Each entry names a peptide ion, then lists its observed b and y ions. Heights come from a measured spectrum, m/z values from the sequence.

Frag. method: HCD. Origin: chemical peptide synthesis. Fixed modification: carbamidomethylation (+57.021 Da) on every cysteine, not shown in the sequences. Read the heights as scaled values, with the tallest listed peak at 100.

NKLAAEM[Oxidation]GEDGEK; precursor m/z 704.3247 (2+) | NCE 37
1165.504: 41 (y11)
1052.420: 74 (y10)
981.383: 35 (y9)
960.445: 3 (b9)
910.346: 16 (y8)
781.303: 22 (y7)
647.303: 7 (y12^2)
634.268: 53 (y6)
627.346: 3 (b6)
577.246: 11 (y5)
498.303: 5 (b5)
448.204: 44 (y4)
427.266: 23 (b4)
356.229: 80 (b3)
333.177: 69 (y3)
314.177: 11 (b6^2)
276.155: 3 (y2)
243.145: 100 (b2)
147.113: 30 (y1)

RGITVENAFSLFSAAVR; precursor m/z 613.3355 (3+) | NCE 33
1188.637: 7 (b11)
1075.553: 17 (b10)
1068.584: 3 (y10)
997.547: 25 (y9)
988.521: 12 (b9)
850.478: 74 (y8)
841.453: 69 (b8)
841.449: 69 (y16^2)
770.416: 52 (b7)
763.446: 36 (y7)
656.373: 33 (b6)
650.362: 100 (y6)
538.280: 6 (b10^2)
527.330: 29 (b5)
503.294: 64 (y5)
428.262: 8 (b4)
421.230: 24 (b8^2)
416.262: 22 (y4)
385.711: 9 (b7^2)
345.224: 10 (y3)
328.690: 5 (b6^2)
327.214: 1 (b3)
325.685: 2 (y6^2)
274.187: 5 (y2)
175.119: 15 (y1)

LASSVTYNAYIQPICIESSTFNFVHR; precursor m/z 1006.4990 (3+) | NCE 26
1706.832: 43 (y14)
1496.695: 12 (y12)
1417.184: 13 (y24^2)
1311.658: 9 (b12)
1280.618: 100 (y21^2)
1230.094: 44 (y20^2)
1223.580: 30 (y10)
1148.563: 66 (y19^2)
1094.538: 20 (y9)
1091.541: 25 (y18^2)
1070.515: 11 (b10)
1056.023: 57 (y17^2)
1007.506: 91 (y8)
974.491: 63 (y16^2)
920.474: 8 (y7)
917.949: 47 (y15^2)
907.452: 10 (b9)
853.920: 80 (y14^2)
819.426: 11 (y6)
722.372: 10 (b7)
672.358: 7 (y5)
612.294: 10 (y10^2)
559.309: 9 (b6)
458.261: 8 (b5)
312.178: 10 (y2)
272.160: 8 (b3)
185.128: 12 (b2)
175.119: 10 (y1)

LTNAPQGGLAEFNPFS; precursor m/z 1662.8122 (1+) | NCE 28
1557.770: 6 (b15)
1448.680: 5 (y14)
1410.701: 2 (b14)
1334.638: 16 (y13)
1313.648: 55 (b13)
1263.600: 100 (y12)
1199.605: 32 (b12)
1166.548: 4 (y11)
1052.537: 35 (b11)
1038.489: 16 (y10)
981.468: 7 (y9)
924.446: 6 (y8)
923.495: 34 (b10)
852.457: 35 (b9)
811.362: 9 (y7)
740.325: 2 (y6)
739.373: 15 (b8)
682.352: 6 (b7)
625.330: 15 (b6)
611.282: 3 (y5)
497.272: 3 (b5)
464.214: 12 (y4)
400.219: 12 (b4)
350.171: 19 (y3)
329.182: 3 (b3)
253.118: 1 (y2)

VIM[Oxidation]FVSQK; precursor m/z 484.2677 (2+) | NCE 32
868.460: 13 (y7)
755.376: 100 (y6)
608.340: 69 (y5)
606.332: 1 (b5)
507.264: 6 (b4)
461.272: 28 (y4)
434.733: 21 (y7^2)
378.191: 7 (y6^2)
362.203: 68 (y3)
360.195: 25 (b3)
275.171: 11 (y2)
231.140: 1 (y4^2)
213.160: 44 (b2)
147.113: 16 (y1)

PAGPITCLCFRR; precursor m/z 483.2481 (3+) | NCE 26
675.842: 85 (y11^2)
640.324: 100 (y10^2)
638.319: 1 (y4)
611.813: 18 (y9^2)
563.286: 3 (y8^2)
506.744: 4 (y7^2)
456.221: 2 (y6^2)
436.255: 1 (b5)
226.119: 5 (b3)
175.119: 2 (y1)
169.097: 13 (b2)

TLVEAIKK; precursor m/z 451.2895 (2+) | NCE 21
687.440: 100 (y6)
588.372: 27 (y5)
459.329: 5 (y4)
400.766: 10 (y7^2)
344.224: 12 (y6^2)
314.207: 8 (b3)
275.208: 7 (y2)
215.139: 57 (b2)
147.113: 15 (y1)

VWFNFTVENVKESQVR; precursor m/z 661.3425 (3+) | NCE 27
1435.754: 1 (y12)
1288.686: 2 (y11)
1187.638: 3 (y10)
1137.536: 1 (b9)
1088.569: 7 (y9)
959.527: 5 (y8)
941.976: 9 (y15^2)
854.920: 5 (b14^2)
848.936: 100 (y14^2)
845.484: 2 (y7)
795.382: 1 (b6)
775.402: 36 (y13^2)
746.416: 8 (y6)
718.381: 19 (y12^2)
694.335: 1 (b5)
644.846: 18 (y11^2)
618.321: 6 (y5)
594.323: 6 (y10^2)
547.266: 1 (b4)
544.788: 3 (y9^2)
489.278: 4 (y4)
480.267: 2 (y8^2)
433.223: 3 (b3)
423.246: 1 (y7^2)
402.246: 1 (y3)
373.711: 1 (y6^2)
286.155: 37 (b2)
274.187: 1 (y2)
175.119: 3 (y1)

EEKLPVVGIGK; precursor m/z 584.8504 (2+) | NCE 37
910.608: 5 (y9)
852.483: 2 (b8)
795.461: 1 (b7)
782.513: 18 (y8)
696.393: 1 (b6)
669.429: 100 (y7)
572.377: 8 (y6)
520.329: 1 (y10^2)
500.271: 21 (b4)
473.308: 40 (y5)
455.808: 1 (y9^2)
387.187: 4 (b3)
374.240: 44 (y4)
335.218: 8 (y7^2)
317.218: 12 (y3)
259.092: 4 (b2)
204.134: 46 (y2)
147.113: 10 (y1)